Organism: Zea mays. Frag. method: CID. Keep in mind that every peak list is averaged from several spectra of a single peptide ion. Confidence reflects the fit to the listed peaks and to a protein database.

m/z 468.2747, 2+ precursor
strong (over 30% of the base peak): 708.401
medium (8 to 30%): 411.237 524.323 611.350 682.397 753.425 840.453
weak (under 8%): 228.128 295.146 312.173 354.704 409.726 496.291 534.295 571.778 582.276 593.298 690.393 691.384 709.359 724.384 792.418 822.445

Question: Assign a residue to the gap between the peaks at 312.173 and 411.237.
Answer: The step is 99.064; valine (V) has residue mass 99.068 and matches it.

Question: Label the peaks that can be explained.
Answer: 228.128: b2, 295.146: y2-NH3, 312.173: y2, 354.704: y6^2, 409.726: y7-H2O^2, 411.237: y3, 524.323: y4, 534.295: internal PSIVH, 611.350: y5, 690.393: y6-H2O, 691.384: y6-NH3, 708.401: y6

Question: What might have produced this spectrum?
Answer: VQPSIVHR
Confidence: 0.99

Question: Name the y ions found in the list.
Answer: y2, y3, y4, y5 and y6.

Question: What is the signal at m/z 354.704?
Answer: Peak at m/z 354.704, assigned y6^2: the last 6 residues (PSIVHR), charge 2+.

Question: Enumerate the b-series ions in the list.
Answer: b2.